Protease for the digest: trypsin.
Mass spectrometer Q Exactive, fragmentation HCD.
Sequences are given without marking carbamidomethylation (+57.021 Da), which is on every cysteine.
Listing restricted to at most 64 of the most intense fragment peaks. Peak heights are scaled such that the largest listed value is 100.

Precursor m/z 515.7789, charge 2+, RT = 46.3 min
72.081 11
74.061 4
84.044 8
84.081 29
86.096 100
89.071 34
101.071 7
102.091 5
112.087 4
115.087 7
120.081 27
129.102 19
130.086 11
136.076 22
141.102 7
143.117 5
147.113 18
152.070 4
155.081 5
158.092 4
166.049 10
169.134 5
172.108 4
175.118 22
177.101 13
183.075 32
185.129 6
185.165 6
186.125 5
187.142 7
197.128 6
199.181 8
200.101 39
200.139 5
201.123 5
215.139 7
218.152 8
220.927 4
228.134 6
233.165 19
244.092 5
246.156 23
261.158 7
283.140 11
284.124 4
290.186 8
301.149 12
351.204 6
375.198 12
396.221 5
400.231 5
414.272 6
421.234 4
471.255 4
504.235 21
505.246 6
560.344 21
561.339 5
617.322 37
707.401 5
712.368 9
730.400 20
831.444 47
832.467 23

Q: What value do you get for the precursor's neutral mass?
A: Using (m/z − 1.00728) × 2, the mass is 1029.543 Da.

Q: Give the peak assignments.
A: 175.118: y1, 246.156: y2, 375.198: y3, 504.235: y4, 617.322: y5, 730.400: y6, 831.444: y7, 200.101: b2, 301.149: b3, 158.092: y1-NH3, 471.255: y8-H2O 2+, 183.075: b2-NH3, 283.140: b3-H2O, 284.124: b3-NH3, 396.221: b4-H2O, 172.108: a2, 187.142: int(TL-CO), 197.128: int(TL-H2O), 215.139: int(TL), 74.061: imm T, 84.044: imm E-H2O, 86.096: imm L/I, 101.071: imm Q, 112.087: imm R-NH3

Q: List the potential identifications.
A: AQTLLEEAR
Confidence: 99%

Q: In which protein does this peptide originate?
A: BEM1-interacting protein 1 (BOI1, P38041), residues 917 to 925.

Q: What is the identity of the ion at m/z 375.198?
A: mz=375.198; ion=y3; description=the last 3 residues (EAR), charge 1+

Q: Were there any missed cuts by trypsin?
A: None present.